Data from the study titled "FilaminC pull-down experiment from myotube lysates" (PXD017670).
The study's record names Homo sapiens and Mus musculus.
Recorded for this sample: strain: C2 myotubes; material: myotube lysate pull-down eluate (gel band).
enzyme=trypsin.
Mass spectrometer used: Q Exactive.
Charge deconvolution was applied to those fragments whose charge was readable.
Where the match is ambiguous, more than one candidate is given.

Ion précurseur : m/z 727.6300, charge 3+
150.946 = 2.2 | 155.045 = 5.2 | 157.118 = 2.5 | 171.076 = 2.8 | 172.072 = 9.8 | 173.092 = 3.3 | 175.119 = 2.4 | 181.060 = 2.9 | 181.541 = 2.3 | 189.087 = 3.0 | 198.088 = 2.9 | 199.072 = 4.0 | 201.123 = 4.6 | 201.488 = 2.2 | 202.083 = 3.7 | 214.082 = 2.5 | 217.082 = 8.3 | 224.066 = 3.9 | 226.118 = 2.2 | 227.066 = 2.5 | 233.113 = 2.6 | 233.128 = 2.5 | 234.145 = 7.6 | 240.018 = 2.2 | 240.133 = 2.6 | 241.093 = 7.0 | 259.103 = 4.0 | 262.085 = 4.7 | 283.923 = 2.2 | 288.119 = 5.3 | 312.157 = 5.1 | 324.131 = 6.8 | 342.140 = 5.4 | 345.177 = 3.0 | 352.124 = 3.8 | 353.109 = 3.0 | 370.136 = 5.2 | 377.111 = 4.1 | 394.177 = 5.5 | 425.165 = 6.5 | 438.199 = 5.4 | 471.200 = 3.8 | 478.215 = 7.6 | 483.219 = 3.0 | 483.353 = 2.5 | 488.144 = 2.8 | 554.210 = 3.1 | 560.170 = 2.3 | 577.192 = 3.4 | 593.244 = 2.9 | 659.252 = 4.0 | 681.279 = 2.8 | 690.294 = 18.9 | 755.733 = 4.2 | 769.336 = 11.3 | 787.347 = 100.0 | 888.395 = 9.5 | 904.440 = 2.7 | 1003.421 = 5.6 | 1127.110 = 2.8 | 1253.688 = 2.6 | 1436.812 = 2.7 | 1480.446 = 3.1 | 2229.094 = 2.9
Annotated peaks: 234.145: y2 +SK | 478.215: y4 +DE | 593.244: y5 +D | 690.294: y6 +P | 787.347: y7 +P | 394.177: y7^2 | 888.395: y8 +T | 1003.421: y9 +D | 172.072: b2 +GN | 259.103: b3 +S | 345.177: y3-H2O | 173.092: y3-H2O^2 | 288.119: y5-H2O^2 | 769.336: y7-H2O | 155.045: b2-NH3 | 241.093: b3-H2O | 370.136: b4-H2O | 483.219: b5-H2O | 189.087: int(SE-CO) | 199.072: int(SE-H2O) | 201.123: int(LS) | 202.083: int(NS) | 217.082: int(SE) | 262.085: int(NM(ox)) | 377.111: int(NM(ox)D) | 425.165: int(PPDD) | 554.210: int(PPDDE)
Putative IDs:
- GNSELSEAENM(ox)DTPPDDESK | 90%
Mods: oxidation on M11; Chemical formula: C85H133N23O42S; Calculated monoisotopic mass: 2179.8699 Da; Precursor error: -0.8 ppm; Share of listed intensity explained: 69%; Bond coverage: 9 of 19